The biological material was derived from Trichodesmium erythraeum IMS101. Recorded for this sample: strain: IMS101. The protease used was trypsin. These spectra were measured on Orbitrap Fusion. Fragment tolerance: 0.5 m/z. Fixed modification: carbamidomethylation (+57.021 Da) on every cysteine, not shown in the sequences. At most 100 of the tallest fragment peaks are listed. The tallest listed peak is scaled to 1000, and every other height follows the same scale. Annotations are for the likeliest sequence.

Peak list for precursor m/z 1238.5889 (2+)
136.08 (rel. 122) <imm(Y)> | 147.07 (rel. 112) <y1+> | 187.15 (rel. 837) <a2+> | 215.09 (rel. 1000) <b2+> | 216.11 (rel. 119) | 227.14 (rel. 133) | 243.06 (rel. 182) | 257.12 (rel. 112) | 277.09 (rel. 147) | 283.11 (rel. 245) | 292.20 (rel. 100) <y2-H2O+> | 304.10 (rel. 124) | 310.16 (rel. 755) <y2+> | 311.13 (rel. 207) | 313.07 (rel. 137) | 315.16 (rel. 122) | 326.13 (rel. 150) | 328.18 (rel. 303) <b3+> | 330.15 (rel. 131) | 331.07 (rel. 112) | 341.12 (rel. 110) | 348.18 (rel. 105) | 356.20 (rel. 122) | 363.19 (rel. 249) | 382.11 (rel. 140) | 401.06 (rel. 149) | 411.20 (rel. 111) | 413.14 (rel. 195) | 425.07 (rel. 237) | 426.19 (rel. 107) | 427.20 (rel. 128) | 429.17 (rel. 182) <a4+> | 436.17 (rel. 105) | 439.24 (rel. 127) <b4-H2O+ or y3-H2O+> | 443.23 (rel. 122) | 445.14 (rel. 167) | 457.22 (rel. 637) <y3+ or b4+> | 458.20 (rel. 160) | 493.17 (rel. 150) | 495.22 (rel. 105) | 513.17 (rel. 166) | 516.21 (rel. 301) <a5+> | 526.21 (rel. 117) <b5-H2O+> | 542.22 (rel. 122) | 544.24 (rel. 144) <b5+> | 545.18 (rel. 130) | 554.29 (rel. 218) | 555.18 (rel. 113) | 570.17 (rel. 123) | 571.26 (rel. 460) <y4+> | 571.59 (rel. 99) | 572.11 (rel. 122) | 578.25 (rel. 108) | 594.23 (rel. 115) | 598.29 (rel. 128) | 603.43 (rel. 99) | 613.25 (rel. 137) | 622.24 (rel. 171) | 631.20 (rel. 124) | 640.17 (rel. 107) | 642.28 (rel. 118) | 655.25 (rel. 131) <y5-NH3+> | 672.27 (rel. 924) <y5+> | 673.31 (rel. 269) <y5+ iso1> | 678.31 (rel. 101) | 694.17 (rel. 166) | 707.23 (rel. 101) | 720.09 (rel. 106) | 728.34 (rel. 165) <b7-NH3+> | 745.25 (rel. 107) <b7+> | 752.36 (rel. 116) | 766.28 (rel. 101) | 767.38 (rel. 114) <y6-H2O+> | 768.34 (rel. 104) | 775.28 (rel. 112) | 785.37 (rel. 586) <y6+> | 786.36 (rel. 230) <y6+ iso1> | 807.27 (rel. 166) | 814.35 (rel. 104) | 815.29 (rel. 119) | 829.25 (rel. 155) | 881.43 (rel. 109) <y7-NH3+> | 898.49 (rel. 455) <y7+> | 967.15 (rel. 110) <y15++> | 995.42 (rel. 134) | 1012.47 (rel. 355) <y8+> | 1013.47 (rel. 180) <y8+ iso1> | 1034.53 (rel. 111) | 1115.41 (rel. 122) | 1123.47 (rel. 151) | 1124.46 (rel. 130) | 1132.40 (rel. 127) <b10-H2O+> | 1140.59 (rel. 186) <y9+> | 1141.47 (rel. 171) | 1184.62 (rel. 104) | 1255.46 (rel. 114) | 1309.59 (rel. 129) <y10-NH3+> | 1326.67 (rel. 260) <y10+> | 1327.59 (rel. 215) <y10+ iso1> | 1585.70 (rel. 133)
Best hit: TLIESNSM(+15.99)EEWQNLLTNFYK (prob. 0.99)
Elemental formula: C110H166N26O37S
Calculated mass: 2475.1628 Da
Precursor error: +0.2 ppm
Matched intensity: 52%
Backbone bonds with an ion: 13 of 19
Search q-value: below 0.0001
Source protein: Protein serine/threonine phosphatase (Tery_3509, Q10YS5)
Protein positions: 227-246